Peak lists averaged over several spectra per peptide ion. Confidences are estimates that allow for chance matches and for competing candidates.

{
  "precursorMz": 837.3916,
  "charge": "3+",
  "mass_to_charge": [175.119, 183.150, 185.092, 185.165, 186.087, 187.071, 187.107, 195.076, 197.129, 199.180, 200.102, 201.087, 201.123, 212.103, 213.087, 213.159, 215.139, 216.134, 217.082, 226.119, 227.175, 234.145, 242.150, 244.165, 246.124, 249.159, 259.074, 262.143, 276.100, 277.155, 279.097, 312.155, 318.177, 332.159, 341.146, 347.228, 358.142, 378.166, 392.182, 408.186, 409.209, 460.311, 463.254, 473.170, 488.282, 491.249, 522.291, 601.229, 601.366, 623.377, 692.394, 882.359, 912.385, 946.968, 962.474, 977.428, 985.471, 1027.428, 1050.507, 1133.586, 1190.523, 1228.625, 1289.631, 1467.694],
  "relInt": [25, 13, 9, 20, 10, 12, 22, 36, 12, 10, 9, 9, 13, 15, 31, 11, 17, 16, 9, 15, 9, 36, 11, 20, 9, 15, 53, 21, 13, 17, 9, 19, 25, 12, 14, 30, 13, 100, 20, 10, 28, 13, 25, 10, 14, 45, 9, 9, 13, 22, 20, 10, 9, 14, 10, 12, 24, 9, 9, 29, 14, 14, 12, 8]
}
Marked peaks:
y2 +DK: 262.14
y3 +F: 409.21
y4 +L: 522.29
y6 +GL: 692.39
y9 +NEN[Deamidated]: 1050.51
y13: 1467.69
b2 +QM[Oxidation]: 276.10
y3-NH3: 392.18
b2-CH4SO: 212.10
b2-NH3: 259.07
b3-NH3: 358.14
b4-NH3: 473.17
b5-H2O: 601.23
b8-H2O: 912.39
Peptide matches:
1) QM[Oxidation]VDEPDVLSDSKNEN[Deamidated]GLLFDK (0.75)
2) QM[Oxidation]VDEPDVLSDSKN[Deamidated]ENGLLFDK (0.15)
Too few site-determining ions to place the modification firmly.

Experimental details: The sample was sourced from Escherichia coli. The method of fragmentation was HCD.